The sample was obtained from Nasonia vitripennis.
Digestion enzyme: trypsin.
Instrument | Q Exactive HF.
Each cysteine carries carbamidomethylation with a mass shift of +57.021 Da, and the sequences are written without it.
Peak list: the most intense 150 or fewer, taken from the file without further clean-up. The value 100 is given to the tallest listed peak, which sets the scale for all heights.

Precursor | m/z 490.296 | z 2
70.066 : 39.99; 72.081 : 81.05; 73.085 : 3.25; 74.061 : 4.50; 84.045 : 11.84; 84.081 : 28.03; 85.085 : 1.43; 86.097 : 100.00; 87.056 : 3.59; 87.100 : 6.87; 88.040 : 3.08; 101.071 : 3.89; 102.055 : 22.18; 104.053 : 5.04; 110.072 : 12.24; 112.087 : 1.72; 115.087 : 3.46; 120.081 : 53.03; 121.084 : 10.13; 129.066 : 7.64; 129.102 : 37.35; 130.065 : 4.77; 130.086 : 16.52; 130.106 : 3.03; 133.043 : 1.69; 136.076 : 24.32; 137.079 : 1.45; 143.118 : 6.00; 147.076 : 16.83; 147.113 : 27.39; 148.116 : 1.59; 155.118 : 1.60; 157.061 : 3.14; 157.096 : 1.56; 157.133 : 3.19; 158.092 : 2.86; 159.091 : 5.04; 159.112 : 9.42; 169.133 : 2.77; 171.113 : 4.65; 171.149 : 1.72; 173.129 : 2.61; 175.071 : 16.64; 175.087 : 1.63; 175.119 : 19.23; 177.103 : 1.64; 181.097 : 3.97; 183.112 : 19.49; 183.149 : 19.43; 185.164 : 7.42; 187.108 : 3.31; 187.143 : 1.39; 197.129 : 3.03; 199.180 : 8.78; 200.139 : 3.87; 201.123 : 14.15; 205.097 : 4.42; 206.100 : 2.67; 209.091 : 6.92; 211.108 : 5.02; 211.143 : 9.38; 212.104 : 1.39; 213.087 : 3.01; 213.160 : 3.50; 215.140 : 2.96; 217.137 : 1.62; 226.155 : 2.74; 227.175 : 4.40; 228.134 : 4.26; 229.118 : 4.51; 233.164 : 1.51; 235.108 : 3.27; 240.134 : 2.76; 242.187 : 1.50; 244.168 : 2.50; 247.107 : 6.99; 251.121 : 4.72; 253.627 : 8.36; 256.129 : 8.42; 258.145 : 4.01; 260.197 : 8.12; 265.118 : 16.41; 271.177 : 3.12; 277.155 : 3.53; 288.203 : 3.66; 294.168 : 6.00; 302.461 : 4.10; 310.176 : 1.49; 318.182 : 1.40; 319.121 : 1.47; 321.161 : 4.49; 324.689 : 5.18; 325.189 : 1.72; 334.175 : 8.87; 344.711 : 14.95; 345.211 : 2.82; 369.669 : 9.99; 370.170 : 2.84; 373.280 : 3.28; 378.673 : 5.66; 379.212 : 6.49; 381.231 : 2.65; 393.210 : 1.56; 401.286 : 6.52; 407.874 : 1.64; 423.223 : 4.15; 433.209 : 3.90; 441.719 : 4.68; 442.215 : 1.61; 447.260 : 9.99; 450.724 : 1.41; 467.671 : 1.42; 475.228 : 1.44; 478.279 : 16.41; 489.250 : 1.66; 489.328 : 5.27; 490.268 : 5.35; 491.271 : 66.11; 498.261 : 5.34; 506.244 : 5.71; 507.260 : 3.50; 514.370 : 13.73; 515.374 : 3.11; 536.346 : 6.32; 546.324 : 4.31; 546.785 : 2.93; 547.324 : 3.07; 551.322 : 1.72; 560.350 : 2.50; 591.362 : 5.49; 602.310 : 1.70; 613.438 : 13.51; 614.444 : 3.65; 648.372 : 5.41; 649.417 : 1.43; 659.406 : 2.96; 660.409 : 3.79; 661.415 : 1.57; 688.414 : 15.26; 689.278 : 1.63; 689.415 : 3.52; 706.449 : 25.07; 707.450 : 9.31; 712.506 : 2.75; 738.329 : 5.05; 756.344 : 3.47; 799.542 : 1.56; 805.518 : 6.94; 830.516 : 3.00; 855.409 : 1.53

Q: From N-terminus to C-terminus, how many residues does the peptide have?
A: Residues: 9.

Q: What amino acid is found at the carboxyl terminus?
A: Lysine, symbol K.

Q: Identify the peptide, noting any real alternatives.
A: SSVGIYLIK - 0.99

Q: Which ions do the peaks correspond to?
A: 72.081 Imm-V, 73.085 Imm-V iso1, 84.081 Imm-K-NH3, 85.085 Imm-K-NH3 iso1, 86.097 Imm-L/I, 87.100 Imm-L/I iso1, 129.102 y1-H2O, 130.086 y1-NH3, 130.106 y1-H2O iso1, 136.076 Imm-Y, 137.079 Imm-Y iso1, 147.076 a2, 147.113 y1, 148.116 y1 iso1, 157.061 b2-H2O, 175.071 b2, 242.187 y2-H2O, 256.129 b3-H2O, 260.197 y2, 334.175 internal GIY, 373.280 y3, 447.260 internal GIYL, 536.346 y4, 706.449 y6, 707.450 y6 iso1, 805.518 y7
Looks chimeric with: RHPDYSVVLLLR, charge 3, m/z 489.95; its peaks: 175.119 y1, 288.203 y2, 294.168 b2, 401.286 y3, 506.244 b4, 514.370 y4, 613.438 y5, 712.506 y6, 756.344 b6, 799.542 y7, 855.409 b7